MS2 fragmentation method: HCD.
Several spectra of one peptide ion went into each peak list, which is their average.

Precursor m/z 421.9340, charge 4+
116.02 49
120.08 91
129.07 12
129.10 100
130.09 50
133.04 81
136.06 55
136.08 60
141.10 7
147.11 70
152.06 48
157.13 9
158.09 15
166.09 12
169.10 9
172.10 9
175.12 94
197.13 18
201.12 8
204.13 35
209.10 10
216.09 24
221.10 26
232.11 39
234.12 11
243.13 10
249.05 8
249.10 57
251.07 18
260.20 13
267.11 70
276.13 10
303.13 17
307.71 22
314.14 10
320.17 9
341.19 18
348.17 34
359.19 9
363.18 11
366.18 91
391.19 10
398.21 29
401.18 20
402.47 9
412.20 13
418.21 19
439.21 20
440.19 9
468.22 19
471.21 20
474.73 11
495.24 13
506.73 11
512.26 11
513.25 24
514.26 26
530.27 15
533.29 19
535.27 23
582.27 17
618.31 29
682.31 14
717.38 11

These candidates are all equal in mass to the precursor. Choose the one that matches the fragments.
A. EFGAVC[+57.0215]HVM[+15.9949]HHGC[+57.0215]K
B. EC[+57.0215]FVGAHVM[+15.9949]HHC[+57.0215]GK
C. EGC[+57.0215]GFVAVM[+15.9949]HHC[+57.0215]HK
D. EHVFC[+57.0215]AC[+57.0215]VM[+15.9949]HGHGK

Pick D, EHVFC[+57.0215]AC[+57.0215]VM[+15.9949]HGHGK.

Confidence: 0.99
Matched peaks:
immonium F: 120.08
y1-H2O: 129.10
y1-NH3: 130.09
immonium C(cam): 133.04
y1: 147.11
y2: 204.13
b2-H2O: 249.10
b2: 267.11
y3: 341.19
b3-H2O: 348.17
y7-CH4SO^2: 359.19
b3: 366.18
y7^2: 391.19
y4: 398.21
y8-CH4SO^2: 439.21
y8^2: 471.21
y9-CH4SO^2: 474.73
b4-H2O: 495.24
y9^2: 506.73
b4: 513.25
y5: 535.27
y6-CH4SO: 618.31
y6: 682.31
y7-CH4SO: 717.38